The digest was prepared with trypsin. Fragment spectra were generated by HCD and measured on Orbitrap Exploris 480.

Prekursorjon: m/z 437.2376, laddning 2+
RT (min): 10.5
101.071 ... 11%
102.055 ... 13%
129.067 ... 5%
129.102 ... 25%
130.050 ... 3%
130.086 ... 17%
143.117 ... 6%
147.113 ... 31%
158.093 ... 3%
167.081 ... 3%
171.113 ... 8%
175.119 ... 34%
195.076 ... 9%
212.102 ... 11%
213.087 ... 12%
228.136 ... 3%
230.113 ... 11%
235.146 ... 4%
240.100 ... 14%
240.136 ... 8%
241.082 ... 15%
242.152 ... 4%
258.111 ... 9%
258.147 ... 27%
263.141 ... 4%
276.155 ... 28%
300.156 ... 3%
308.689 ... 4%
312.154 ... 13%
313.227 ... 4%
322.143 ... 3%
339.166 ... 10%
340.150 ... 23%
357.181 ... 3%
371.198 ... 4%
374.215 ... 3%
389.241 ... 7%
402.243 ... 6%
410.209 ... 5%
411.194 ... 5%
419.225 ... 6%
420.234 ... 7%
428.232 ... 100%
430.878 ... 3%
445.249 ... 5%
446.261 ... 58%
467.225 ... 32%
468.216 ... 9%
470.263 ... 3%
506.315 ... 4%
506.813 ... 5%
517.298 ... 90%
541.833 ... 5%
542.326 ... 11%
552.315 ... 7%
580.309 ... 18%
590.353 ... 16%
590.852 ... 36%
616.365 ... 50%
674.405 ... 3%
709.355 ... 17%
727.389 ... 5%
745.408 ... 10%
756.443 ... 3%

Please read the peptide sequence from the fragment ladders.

The neutral mass calculated from the precursor m/z 437.2376 and charge 2+ is 872.461 Da.

For the y series, read from the C-terminus and start from water plus a proton (19.018):
y1 147.113: +128.095 = K
y2 276.155: +129.042 = E
y3 389.241: +113.086 = L/I
y4 446.261: +57.020 = G
y5 517.298: +71.037 = A
y6 616.365: +99.067 = V
y7 745.408: +129.043 = E
Last y -> MH+ (whole peptide): 128.06 = Q

The b series goes from the N-terminus, and its starting value is a proton (1.007):
b2 258.111: +257.104 = a gap (could be A + W, or E + Q, in either order)
b3 357.181: +99.070 = V

The match is the peptide QEVAGIEK. Its calculated mass is 872.460 Da. The mass differences alone cannot distinguish L from I.

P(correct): 99%
Matched peaks:
* 101.071 = a1
* 102.055 = immonium E
* 129.067 = internal AG
* 129.102 = y1-H2O
* 130.086 = y1-NH3
* 143.117 = internal VA-CO
* 147.113 = y1
* 171.113 = internal VA
* 228.136 = internal VAG
* 230.113 = a2
* 240.100 = b2-H2O
* 241.082 = b2-NH3
* 242.152 = internal AGI
* 258.111 = b2
* 258.147 = y2-H2O
* 276.155 = y2
* 300.156 = internal EVA
* 308.689 = y6 2+
* 339.166 = b3-H2O
* 340.150 = b3-NH3
* 357.181 = b3
* 389.241 = y3
* 428.232 = parent-H2O 2+
* 446.261 = y4
* 467.225 = b5-H2O
* 517.298 = y5
* 580.309 = b6-H2O
* 616.365 = y6
* 709.355 = b7-H2O
* 745.408 = y7